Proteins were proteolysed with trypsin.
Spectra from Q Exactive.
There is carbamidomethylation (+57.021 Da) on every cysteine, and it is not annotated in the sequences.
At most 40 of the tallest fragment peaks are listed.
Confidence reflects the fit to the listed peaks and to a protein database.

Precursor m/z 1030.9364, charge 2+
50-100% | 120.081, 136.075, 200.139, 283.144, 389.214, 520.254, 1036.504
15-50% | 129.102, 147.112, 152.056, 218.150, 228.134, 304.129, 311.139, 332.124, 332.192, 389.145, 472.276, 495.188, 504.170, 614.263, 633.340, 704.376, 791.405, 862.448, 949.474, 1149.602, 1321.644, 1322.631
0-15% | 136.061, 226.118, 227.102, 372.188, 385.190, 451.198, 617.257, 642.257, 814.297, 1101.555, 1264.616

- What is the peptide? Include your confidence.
  YFDS(ph)FGDLSSASAIMGNAK [99%]

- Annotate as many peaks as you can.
  120.08 is immonium F; 129.10 is y1-H2O; 136.08 is immonium Y; 147.11 is y1; 200.14 is y2-H2O; 218.15 is y2; 283.14 is a2; 311.14 is b2; 332.19 is y3; 372.19 is y4-NH3; 389.21 is y4; 495.19 is b4-H3PO4; 520.25 is y5; 633.34 is y6; 642.26 is b5-H3PO4; 704.38 is y7; 791.41 is y8; 814.30 is b7-H3PO4; 862.45 is y9; 949.47 is y10; 1036.50 is y11; 1149.60 is y12; 1264.62 is y13; 1321.64 is y14

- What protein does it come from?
  Hemoglobin subunit beta-1 (Hbb-b1, P02088), residues 42 to 60; the same sequence is also encoded elsewhere (other genes: 3).

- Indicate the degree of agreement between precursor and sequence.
  With a calculated m/z of 1030.9372, the error comes to -0.8 ppm.

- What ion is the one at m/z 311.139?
  m/z 311.139, ion b2, the first 2 residues (YF), charge 1+.

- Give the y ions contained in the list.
  y1, y2, y3, y4, y5, y6, y7, y8, y9, y10, y11, y12, y13 and y14.